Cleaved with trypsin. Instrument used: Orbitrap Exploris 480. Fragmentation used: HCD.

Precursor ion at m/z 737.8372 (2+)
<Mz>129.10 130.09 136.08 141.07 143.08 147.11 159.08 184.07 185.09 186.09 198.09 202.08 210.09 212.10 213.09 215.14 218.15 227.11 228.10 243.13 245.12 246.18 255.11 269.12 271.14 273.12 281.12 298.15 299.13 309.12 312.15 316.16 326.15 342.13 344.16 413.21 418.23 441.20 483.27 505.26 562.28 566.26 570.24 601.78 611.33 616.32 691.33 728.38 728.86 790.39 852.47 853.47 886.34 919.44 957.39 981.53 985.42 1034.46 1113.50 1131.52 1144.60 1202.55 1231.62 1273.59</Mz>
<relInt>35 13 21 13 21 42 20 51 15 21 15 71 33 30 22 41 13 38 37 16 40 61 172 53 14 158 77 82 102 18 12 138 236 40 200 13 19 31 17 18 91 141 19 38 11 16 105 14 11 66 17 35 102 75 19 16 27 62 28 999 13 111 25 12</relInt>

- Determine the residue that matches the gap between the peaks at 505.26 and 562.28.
  It works out to 57.02, which fits glycine (G) (residue mass 57.02).

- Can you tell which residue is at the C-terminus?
  Lysine (K).

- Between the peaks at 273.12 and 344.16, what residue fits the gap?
  Difference 71.04, in line with alanine (A) (residue mass 71.04).

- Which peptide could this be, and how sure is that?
  GGSAAPDEVEGSGDVK - very strong, 99%

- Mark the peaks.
  y1 (147.11); y2 (246.18); y4 (418.23); y5 (505.26); y6 (562.28); y7 (691.33); y8 (790.39); y9 (919.44); y10 (1034.46); y11 (1131.52); y11++ (566.26); y12 (1202.55); y12++ (601.78); y13 (1273.59); b3 (202.08); b4 (273.12); b5 (344.16); y1-H2O (129.10); y1-NH3 (130.09); y11-H2O (1113.50); b3-H2O (184.07); b4-H2O (255.11); b5-H2O (326.15); a4 (245.12); a5 (316.16); internal-SA-H2O (141.07); internal-AA (143.08); internal-SA (159.08); internal-PD-CO (185.09); internal-PD (213.09); internal-PDE (342.13); internal-PDEV (441.20); internal-PDEVE (570.24)

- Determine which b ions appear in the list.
  b3, b4 and b5.